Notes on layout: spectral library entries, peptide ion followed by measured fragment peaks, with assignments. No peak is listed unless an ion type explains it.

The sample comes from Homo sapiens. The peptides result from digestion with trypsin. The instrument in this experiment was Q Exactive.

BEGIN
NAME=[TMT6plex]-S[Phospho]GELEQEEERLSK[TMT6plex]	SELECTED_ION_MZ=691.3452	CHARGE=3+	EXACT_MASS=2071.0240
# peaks
102.055,2.1 (immonium E);
230.169,16.5 (intact tag);
366.748,6.8 (y4^2);
376.273,5.5 (y1);
397.166,3.3 (b1);
431.269,16.1 (y5^2);
463.305,7.8 (y2);
495.791,6.1 (y6^2);
576.390,5.4 (y3);
615.331,2.9 (y8-H2O^2);
624.340,7.9 (y8^2);
658.686,100.0 (prec-H3PO4^3);
685.341,9.0 (prec-H2O^3);
745.402,9.5 (y10^2);
838.432,13.6 (y12^2)
END
How sure: very high, 99%

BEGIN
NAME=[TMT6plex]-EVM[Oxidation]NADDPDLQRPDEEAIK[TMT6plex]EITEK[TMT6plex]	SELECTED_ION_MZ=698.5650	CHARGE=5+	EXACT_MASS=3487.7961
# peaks
230.170,13.9 (intact tag);
359.210,7.1 (b1);
376.273,8.9 (y1);
458.279,7.4 (b2);
505.318,5.0 (y2);
603.377,12.7 (y6^2);
606.364,15.9 (y3);
695.436,8.7 (y8^2);
753.095,27.9 (y15^3);
791.436,20.0 (y16^3);
823.787,100.0 (y17^3);
841.418,5.8 (b6-CH4SO);
862.126,17.0 (y18^3);
900.471,23.0 (y19^3);
930.514,12.9 (y12^2);
956.447,13.0 (b7-CH4SO)
END
How sure: very high, 99%